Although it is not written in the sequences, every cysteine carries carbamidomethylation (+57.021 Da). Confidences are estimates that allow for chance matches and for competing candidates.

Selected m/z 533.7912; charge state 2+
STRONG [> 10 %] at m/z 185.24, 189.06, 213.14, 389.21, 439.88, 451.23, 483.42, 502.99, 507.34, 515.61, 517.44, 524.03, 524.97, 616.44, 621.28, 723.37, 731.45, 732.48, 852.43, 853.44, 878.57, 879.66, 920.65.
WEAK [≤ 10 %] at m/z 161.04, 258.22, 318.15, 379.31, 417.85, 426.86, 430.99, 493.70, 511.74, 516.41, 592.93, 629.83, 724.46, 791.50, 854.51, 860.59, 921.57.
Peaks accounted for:
389.21	y3 +LEK
517.44	y4 +K
616.44	y5 +V
731.45	y6 +D
878.57	y7 +F
439.88	y7++
483.42	y8++ +S
189.06	b2 +TS
451.23	b4 +FD
791.50	b7 +VKL
920.65	b8 +E
258.22	y2-H2O
860.59	y7-H2O
430.99	y7-H2O++
318.15	b3-H2O
161.04	a2
732.48	y6 iso1
879.66	y7 iso1
921.57	b8 iso1
Potential peptides: {"TSFDVKLEK": "99%"}
PTMs: none
Formula: C48H79N11O16
Explained intensity: 54%
Cleavages seen: 8 of 8
Protein: 60S ribosomal protein-like (Tb07.26A24.780, Q57X71)
Residues: 114-122
Species: Trypanosoma brucei
Measured neutral mass: 1065.568 Da

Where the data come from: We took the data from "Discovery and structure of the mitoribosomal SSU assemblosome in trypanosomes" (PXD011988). Taxonomy: Trypanosoma brucei brucei TREU927. Conditions of this sample: strain: TREU927; material: affinity-purified mitoribosomal small subunit assembly intermediate. The peptides result from digestion with trypsin. The measurements were made on LTQ Orbitrap Elite. Fragment masses are of low resolution, good to about 0.5 m/z.